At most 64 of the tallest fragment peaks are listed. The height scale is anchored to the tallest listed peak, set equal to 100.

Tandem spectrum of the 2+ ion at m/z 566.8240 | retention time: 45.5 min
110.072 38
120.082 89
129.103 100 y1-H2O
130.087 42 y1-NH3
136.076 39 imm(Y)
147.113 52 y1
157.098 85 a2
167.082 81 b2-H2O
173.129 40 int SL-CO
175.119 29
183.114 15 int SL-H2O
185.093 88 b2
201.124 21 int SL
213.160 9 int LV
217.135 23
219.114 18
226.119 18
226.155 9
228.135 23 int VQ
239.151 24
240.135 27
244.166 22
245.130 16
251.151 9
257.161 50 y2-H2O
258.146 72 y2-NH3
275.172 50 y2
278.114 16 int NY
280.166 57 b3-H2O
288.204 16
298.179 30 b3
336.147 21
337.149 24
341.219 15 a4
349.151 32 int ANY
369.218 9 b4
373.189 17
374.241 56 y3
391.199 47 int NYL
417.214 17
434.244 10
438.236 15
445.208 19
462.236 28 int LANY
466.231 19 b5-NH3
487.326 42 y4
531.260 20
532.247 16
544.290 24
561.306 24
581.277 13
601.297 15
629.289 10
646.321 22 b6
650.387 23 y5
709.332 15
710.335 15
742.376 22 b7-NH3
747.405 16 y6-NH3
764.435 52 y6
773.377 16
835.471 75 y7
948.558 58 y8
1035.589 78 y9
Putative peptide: PSLANYLVQK (confident)
Chemical formula: C52H85N13O15 | Theoretical neutral mass: 1131.6288 Da | Precursor mass error: +4.1 ppm | Cleavages seen: 9 of 9 | Stretches of unproven order: none

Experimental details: Derived from Homo sapiens. Acquired with HCD fragmentation.